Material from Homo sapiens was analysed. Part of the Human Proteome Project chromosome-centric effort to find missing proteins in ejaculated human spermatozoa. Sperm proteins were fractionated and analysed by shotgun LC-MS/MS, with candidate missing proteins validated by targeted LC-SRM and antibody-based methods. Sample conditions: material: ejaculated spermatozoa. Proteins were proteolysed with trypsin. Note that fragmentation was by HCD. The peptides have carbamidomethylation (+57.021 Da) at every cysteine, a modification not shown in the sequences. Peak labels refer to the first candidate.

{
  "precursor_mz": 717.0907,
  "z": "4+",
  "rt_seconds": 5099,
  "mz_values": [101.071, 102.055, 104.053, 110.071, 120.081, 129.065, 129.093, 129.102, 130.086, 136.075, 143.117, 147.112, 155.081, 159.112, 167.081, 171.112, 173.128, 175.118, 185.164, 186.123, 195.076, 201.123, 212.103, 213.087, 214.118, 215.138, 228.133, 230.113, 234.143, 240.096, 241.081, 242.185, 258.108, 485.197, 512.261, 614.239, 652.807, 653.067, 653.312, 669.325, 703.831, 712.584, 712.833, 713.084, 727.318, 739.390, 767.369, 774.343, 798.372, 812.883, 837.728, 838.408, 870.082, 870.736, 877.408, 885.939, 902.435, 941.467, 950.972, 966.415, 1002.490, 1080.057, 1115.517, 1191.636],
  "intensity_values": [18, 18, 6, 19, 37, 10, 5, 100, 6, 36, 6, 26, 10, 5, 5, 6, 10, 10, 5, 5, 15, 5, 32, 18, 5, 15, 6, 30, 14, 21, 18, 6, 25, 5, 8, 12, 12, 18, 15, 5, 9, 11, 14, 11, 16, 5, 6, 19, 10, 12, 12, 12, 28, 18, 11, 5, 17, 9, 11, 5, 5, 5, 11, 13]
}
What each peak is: y1 147.112; y2 234.143; y4 512.261; y6 774.343; y7 902.435; y12^2+ 703.831; y14^2+ 812.883; y15^2+ 877.408; y16^2+ 941.467; y22^3+ 837.728; y23^3+ 870.082; y23^4+ 652.807; b2 258.108; y1-H2O 129.102; y1-NH3 130.086; b2-H2O 240.096; b2-NH3 241.081; b9-H2O 966.415; a1 101.071; a2 230.113; parent-H2O^4+ 712.584; parent-NH3^4+ 712.833; int(AG) 129.065; int(PG) 155.081; int(NV-CO) 186.123; int(NV) 214.118; int(IK) 242.185; int(PGSNE) 485.197; int(PGSNEE) 614.239; Imm-E 102.055; Imm-M 104.053; Imm-F 120.081; Imm-Y 136.075; parent-NH3^4+ isotope 713.084
What it could be:
1. QEPGSNEEIKEFAAGYNVKFDMFSK	0.90
Protein match: Phospholipid hydroperoxide glutathione peroxidase GPX4 (GPX4, P36969)
Protein positions: 108-132
Protein's organism: Homo sapiens
Measured neutral mass: 2864.334 Da